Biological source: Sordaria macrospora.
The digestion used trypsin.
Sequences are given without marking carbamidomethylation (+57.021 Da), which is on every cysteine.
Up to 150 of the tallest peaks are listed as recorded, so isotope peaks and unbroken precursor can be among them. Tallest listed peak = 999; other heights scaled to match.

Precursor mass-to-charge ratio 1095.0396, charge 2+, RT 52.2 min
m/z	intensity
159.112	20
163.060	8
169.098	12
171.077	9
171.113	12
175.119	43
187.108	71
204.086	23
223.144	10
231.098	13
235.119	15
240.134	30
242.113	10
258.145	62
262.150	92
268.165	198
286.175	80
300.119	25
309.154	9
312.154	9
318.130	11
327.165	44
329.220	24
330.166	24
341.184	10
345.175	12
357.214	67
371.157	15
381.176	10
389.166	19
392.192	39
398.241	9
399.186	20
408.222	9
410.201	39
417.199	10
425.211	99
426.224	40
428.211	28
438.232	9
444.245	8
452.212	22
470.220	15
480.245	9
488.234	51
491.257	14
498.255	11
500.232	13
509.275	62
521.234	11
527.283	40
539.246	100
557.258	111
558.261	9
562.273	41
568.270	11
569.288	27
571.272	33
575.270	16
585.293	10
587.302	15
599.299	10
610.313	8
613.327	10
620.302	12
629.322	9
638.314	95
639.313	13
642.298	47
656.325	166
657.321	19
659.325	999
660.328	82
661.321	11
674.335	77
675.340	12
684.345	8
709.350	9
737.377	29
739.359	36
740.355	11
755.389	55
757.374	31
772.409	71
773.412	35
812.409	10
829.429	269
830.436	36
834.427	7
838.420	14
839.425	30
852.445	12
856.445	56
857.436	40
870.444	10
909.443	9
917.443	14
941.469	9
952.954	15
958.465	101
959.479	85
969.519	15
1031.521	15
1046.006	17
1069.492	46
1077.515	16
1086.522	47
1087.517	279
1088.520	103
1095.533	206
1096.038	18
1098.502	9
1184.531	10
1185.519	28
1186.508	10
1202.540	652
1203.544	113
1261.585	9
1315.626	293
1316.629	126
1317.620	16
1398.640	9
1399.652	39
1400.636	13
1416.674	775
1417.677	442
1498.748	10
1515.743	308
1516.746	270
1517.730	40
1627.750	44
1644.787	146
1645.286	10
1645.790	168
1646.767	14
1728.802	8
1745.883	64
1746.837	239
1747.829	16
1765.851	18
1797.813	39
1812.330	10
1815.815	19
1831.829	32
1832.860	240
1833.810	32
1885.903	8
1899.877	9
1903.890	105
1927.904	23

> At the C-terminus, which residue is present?
Residue: arginine (R).

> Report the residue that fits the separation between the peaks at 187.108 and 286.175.
Gap of 99.067 observed, consistent with residue mass 99.068 for valine (V).

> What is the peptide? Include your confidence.
VSVASTEVTIDEEGLPHYSR, 0.99

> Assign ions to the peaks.
175.119  y1
262.150  y2
425.211  y3
562.273  y4
659.325  y5
772.409  y6
829.429  y7
958.465  y8
1087.517  y9
1202.540  y10
1315.626  y11
1416.674  y12
1515.743  y13
1644.787  y14
1832.860  y16
1903.890  y17
187.108  b2
286.175  b3
357.214  b4
444.245  b5
674.335  b7
1927.904  b18
642.298  y5-NH3
812.409  y7-NH3
1069.492  y9-H2O
1184.531  y10-H2O
1185.519  y10-NH3
1627.750  y14-NH3
1728.802  y15-NH3
1885.903  y17-H2O
169.098  b2-H2O
268.165  b3-H2O
527.283  b6-H2O
656.325  b7-H2O
755.389  b8-H2O
856.445  b9-H2O
969.519  b10-H2O
1399.652  b14-H2O
1746.837  b17-H2O
159.112  a2
329.220  a4
1086.522  precursor-NH3^2
171.113  VA internal
231.098  TE internal
235.119  PH internal
240.134  SVA-H2O internal
258.145  SVA internal
300.119  STE-H2O internal
312.154  TEV-H2O internal
318.130  STE internal
330.166  TEV internal
345.175  SVAS internal
389.166  ASTE internal
417.199  STEV internal
660.328  y5 isotope
675.340  b7 isotope
773.412  y6 isotope
830.436  y7 isotope
1088.520  y9 isotope
1203.544  y10 isotope
1316.629  y11 isotope
1417.677  y12 isotope
1516.746  y13 isotope
1645.790  y14 isotope
1747.829  b17-H2O isotope